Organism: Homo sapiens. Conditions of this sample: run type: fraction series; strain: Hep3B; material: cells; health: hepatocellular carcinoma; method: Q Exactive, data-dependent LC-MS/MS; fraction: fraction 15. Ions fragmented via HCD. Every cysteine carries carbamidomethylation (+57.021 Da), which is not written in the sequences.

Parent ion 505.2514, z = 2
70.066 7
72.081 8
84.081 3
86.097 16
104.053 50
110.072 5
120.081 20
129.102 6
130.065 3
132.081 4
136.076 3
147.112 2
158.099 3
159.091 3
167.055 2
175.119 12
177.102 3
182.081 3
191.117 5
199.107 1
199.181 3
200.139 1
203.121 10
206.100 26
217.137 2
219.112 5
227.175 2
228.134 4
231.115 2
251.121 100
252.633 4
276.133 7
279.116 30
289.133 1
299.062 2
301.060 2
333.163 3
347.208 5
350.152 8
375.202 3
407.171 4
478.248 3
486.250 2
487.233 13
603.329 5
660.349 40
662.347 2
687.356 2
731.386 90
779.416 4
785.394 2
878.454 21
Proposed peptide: MFAGVPTMR
Probability: 0.99
Elemental formula: C44H72N12O11S2 | Calculated monoisotopic mass: 1008.4885 Da | Error: -0.2 ppm | Protein match: Surfeit locus protein 4 (SURF4, O15260) | Location: 141-149 | Observed mass: 1008.488 Da | Order taken from the database: P6-M8
Peak labels:
251.121  a2
731.386  y7
104.053  M immonium
660.349  y6
279.116  b2
878.454  y8
120.081  F immonium
487.233  y4-NH3
175.119  y1
72.081  V immonium
350.152  b3
276.133  internal FAG
70.066  P immonium
191.117  internal FA-CO
219.112  internal FA
603.329  y5
407.171  b4
228.134  internal AGV
252.633  y4²⁺
375.202  internal FAGV
486.250  y4-H2O
289.133  y2-NH3
199.107  internal PT